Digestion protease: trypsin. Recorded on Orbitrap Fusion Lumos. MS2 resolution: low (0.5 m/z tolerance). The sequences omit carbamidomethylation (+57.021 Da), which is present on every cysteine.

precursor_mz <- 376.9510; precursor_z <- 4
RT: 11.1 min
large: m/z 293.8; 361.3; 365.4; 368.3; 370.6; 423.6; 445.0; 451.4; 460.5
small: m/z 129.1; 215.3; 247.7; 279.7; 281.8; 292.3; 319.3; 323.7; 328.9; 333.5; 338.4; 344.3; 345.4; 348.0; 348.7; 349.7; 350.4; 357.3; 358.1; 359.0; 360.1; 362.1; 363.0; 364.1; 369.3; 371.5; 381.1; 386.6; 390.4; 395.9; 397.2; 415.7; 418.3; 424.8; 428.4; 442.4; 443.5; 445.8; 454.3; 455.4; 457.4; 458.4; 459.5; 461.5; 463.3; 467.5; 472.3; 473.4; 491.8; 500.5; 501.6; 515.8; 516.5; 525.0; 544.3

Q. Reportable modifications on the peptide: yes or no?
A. No, none.

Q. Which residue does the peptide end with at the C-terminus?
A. Lysine (K)

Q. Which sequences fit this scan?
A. SKQLEEDISAKEK
ID confidence: 99%

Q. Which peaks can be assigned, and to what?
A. y6 2+ (338.4); y7 2+ (395.9); y8 2+ (460.5); y9 2+ (525.0); y9 3+ (350.4); b5 2+ (293.8); b7 2+ (415.7); b8 2+ (472.3); y5-H2O (544.3); b9 2+ or y9-H2O 2+ (515.8)

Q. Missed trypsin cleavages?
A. Cleavage did not occur after K2 and K11; the total is 2.

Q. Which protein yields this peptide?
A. Isoform 2 of Tropomyosin alpha-1 chain (Tpm1, P04692-2), residues 36 to 48 (not unique: other genes encoding it, 2).

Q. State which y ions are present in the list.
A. y6, y7, y8 and y9.

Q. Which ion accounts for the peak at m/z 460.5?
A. The ion observed at m/z 460.5 is y8 2+. It represents the last 8 residues (EDISAKEK), charge 2+.